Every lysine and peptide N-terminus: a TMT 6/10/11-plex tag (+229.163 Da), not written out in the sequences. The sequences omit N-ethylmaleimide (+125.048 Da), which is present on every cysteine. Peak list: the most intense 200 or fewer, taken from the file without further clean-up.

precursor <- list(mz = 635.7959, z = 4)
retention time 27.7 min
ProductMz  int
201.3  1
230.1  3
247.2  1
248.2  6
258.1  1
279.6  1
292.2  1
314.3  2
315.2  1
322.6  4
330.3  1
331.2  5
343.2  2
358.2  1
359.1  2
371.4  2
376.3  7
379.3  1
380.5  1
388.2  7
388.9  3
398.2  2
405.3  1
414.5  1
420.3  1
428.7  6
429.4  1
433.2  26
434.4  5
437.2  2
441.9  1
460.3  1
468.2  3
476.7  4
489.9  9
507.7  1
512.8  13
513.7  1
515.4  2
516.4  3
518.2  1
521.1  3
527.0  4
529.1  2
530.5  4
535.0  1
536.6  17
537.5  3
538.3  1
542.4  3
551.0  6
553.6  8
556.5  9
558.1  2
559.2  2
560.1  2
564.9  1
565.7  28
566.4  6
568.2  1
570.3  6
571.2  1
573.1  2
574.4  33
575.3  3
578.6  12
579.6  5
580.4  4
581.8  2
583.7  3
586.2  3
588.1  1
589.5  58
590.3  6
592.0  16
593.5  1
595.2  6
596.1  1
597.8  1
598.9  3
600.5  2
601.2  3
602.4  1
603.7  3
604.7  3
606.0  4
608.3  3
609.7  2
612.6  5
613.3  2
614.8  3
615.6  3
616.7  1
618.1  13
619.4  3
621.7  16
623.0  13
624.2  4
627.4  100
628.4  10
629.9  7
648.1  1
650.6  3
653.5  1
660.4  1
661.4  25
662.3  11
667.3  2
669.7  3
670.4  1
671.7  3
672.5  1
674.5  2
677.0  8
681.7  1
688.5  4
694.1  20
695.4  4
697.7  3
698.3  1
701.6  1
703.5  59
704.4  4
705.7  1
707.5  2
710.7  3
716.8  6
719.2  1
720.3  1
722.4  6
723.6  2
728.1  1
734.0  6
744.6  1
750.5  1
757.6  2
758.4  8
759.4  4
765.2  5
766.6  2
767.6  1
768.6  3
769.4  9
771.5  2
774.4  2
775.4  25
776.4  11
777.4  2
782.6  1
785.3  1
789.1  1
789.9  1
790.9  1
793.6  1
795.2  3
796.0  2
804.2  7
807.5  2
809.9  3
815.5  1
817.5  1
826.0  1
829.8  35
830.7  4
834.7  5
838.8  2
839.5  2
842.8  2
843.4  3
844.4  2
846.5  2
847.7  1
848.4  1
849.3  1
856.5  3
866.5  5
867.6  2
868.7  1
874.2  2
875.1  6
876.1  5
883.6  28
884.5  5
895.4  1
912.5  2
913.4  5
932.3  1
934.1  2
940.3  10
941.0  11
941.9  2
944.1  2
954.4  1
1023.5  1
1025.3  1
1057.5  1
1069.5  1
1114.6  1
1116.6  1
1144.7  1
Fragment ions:
* 376.3 = y1
* 433.2 = y2
* 661.4 = y3
* 775.4 = y4
* 856.5 = b5
* 677.0 = b9^2
* 489.9 = b10^3
* 565.7 = b11^3
* 883.6 = b12^2
* 589.5 = b12^3
* 940.3 = b13^2
* 627.4 = b13^3
* 703.5 = b14^3
* 434.4 = y2 13C
* 662.3 = y3 13C
* 776.4 = y4 13C
Leading candidate: NDPYHPDHFNCANCGK (confidence 0.98)
Chemical formula: C105[13C]8H160N28[15N]2O33S2
Precursor error: +5.1 ppm
Explained intensity: 39%
Bond coverage: 8 of 15
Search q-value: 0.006
Protein: LIM and senescent cell antigen-like-containing domain protein 1 (Lims1, Q99JW4)
Protein positions: 151-166
Taxon: Mus musculus
Observed mass: 2539.154 Da

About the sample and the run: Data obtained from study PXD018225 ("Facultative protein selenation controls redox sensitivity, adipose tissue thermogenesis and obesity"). Taxonomy: Mus musculus. Protease: trypsin. Which instrument and fragmentation? LTQ Orbitrap Velos and CID. Fragment m/z values are accurate only to about 0.5.